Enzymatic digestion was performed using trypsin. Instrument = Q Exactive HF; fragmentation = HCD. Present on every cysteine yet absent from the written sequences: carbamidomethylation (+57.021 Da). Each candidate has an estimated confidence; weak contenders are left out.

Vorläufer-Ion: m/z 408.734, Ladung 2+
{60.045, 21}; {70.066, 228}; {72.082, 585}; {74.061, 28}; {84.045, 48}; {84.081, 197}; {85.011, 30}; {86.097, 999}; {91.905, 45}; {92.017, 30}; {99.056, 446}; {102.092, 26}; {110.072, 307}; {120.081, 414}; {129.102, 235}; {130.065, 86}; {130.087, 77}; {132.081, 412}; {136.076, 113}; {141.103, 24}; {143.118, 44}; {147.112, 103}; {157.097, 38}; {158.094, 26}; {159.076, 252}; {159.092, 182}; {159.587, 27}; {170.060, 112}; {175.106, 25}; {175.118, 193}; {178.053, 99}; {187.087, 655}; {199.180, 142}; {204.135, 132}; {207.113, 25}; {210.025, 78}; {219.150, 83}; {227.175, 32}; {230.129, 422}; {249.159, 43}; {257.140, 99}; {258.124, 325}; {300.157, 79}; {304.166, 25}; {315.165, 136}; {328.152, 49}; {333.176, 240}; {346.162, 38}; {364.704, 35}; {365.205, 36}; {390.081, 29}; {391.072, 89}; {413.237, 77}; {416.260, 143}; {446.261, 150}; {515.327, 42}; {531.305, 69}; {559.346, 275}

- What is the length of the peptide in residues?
  Residue count: 7.

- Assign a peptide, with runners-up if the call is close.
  {"WALIADK": "95%"}

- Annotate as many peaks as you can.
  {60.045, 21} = n/a; {70.066, 228} = n/a; {72.082, 585} = n/a; {74.061, 28} = n/a; {84.045, 48} = n/a; {84.081, 197} = imm K-NH3; {85.011, 30} = n/a; {86.097, 999} = imm L/I; {91.905, 45} = n/a; {92.017, 30} = n/a; {99.056, 446} = n/a; {102.092, 26} = n/a; {110.072, 307} = n/a; {120.081, 414} = n/a; {129.102, 235} = y1-H2O; {130.065, 86} = n/a; {130.087, 77} = y1-NH3; {132.081, 412} = n/a; {136.076, 113} = n/a; {141.103, 24} = n/a; {143.118, 44} = n/a; {147.112, 103} = y1; {157.097, 38} = n/a; {158.094, 26} = n/a; {159.076, 252} = n/a; {159.092, 182} = imm W; {159.587, 27} = n/a; {170.060, 112} = n/a; {175.106, 25} = n/a; {175.118, 193} = n/a; {178.053, 99} = n/a; {187.087, 655} = n/a; {199.180, 142} = n/a; {204.135, 132} = n/a; {207.113, 25} = n/a; {210.025, 78} = n/a; {219.150, 83} = n/a; {227.175, 32} = n/a; {230.129, 422} = a2; {249.159, 43} = n/a; {257.140, 99} = n/a; {258.124, 325} = b2; {300.157, 79} = internal-IAD; {304.166, 25} = n/a; {315.165, 136} = y3-H2O; {328.152, 49} = n/a; {333.176, 240} = y3; {346.162, 38} = n/a; {364.704, 35} = n/a; {365.205, 36} = n/a; {390.081, 29} = n/a; {391.072, 89} = n/a; {413.237, 77} = internal-LIAD; {416.260, 143} = n/a; {446.261, 150} = y4; {515.327, 42} = n/a; {531.305, 69} = n/a; {559.346, 275} = y5

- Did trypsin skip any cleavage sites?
  No, none.